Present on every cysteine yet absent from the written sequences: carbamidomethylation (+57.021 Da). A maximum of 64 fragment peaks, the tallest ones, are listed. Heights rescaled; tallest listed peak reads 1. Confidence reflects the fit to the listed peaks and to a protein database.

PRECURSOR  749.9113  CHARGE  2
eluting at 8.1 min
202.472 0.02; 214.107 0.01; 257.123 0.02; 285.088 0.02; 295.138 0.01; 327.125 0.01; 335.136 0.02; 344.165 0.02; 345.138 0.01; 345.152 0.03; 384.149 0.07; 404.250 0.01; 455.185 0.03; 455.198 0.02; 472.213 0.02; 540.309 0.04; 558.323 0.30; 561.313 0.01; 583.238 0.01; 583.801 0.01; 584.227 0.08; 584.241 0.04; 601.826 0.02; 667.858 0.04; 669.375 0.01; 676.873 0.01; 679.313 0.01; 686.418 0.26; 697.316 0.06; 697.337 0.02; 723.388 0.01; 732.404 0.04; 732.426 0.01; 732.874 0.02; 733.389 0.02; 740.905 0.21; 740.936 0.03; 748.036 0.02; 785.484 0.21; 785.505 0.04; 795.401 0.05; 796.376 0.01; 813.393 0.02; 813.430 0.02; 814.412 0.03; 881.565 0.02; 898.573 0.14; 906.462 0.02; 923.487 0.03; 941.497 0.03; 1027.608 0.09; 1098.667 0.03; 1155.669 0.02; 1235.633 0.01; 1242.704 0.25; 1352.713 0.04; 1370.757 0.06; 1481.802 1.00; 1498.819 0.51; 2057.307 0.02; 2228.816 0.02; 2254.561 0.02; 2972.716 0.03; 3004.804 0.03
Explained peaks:
| m/z | ion |
|---|---|
| 404.25 | y4+ |
| 558.32 | y6+ |
| 686.42 | y7+ |
| 785.48 | y8+ |
| 898.57 | y9+ |
| 1027.61 | y10+ |
| 1155.67 | y12+ |
| 1242.70 | y13+ |
| 1370.76 | y14+ |
| 257.12 | b2+ |
| 472.21 | b5+ |
| 941.50 | b9+ |
| 583.80 | b12++ |
| 1352.71 | b14+ |
| 540.31 | y6-H2O+ |
| 327.13 | b3-NH3+ |
| 384.15 | b4-NH3+ |
| 455.19 | b5-NH3+ |
| 583.24 | b6-H2O+ |
| 584.23 | b6-NH3+ |
| 697.32 | b7-NH3+ |
| 795.40 | b8-H2O+ |
| 796.38 | b8-NH3+ |
| 923.49 | b9-H2O+ |
| 1235.63 | b13-H2O+ |
| 667.86 | b14-H2O++ |
| 740.91 | parent-H2O++ |
| 1498.82 | parent+ |
| 345.14 | internal SGAE |
Rank 1: QQSGAELVKPGASVK [very high, 99%]
Formula: C64H111N19O22
Precursor error: -4.7 ppm
Share of listed intensity explained: 61%
Bond coverage: 11 of 14
Neutral mass: 1497.808 Da
Termini: one end was not made by the enzyme

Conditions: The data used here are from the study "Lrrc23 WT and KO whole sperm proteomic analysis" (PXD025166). The sample was obtained from Mus musculus. Recorded for this sample: material: sperm; genotype: Lrrc23 knockout; extract: urea lysate, trypsin digest. Protease: trypsin. Mass spectrometer: timsTOF Pro.